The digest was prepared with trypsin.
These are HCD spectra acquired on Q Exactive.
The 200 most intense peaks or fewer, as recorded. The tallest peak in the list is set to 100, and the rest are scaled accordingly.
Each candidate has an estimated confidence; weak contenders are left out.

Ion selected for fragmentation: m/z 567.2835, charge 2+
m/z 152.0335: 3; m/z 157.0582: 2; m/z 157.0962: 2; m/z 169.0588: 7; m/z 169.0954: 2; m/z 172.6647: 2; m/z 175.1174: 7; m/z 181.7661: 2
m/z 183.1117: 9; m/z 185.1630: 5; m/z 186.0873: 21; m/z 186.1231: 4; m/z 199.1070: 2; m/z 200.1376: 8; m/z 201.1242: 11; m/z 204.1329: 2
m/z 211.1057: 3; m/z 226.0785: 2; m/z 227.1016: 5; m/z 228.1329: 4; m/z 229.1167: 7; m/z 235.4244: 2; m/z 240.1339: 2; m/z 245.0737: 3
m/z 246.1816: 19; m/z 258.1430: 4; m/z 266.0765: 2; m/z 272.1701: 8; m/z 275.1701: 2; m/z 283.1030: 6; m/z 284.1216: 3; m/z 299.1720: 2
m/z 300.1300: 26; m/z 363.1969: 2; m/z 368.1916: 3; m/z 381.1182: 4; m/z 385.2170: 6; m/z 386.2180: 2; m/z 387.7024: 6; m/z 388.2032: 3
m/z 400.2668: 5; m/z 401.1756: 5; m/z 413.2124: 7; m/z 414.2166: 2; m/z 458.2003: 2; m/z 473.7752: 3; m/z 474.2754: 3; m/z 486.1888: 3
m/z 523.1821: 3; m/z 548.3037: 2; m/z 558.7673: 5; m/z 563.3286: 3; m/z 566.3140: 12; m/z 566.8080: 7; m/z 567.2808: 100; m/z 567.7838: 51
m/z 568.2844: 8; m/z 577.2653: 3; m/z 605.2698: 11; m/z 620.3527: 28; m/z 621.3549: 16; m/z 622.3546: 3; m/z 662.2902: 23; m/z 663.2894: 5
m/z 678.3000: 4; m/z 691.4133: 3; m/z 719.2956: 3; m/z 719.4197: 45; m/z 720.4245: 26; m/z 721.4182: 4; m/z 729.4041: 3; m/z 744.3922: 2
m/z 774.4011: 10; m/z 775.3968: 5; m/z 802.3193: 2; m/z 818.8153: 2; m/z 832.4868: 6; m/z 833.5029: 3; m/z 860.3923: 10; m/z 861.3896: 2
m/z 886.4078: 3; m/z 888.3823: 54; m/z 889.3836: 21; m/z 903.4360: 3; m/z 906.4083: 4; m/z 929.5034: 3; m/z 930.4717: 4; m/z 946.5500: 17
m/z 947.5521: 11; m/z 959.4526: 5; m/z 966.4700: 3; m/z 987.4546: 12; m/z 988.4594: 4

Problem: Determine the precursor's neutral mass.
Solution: In daltons, 1132.552, from (m/z − 1.00728) × 2.

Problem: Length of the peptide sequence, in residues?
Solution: 10 amino acid residues.

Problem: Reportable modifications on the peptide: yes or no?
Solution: Nope.

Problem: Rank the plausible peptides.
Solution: RDEGFGPEVK, 0.98

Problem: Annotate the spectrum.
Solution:
y2: 246.18
b3: 401.18
b4: 458.20
b5: 605.27
b6: 662.29
b8: 888.38
b9: 987.45
y9-H2O: 959.45
a8: 860.39
precursor-NH3^2: 558.77
precursor^2: 567.28
precursor^2 isotope: 567.78
precursor^2 2nd isotope: 568.28
b6 isotope: 663.29
a8 isotope: 861.39
b8 isotope: 889.38
b9 isotope: 988.46

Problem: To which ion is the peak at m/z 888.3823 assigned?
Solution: Peak at m/z 888.3823, assigned b8: the first 8 residues (RDEGFGPE), charge 1+.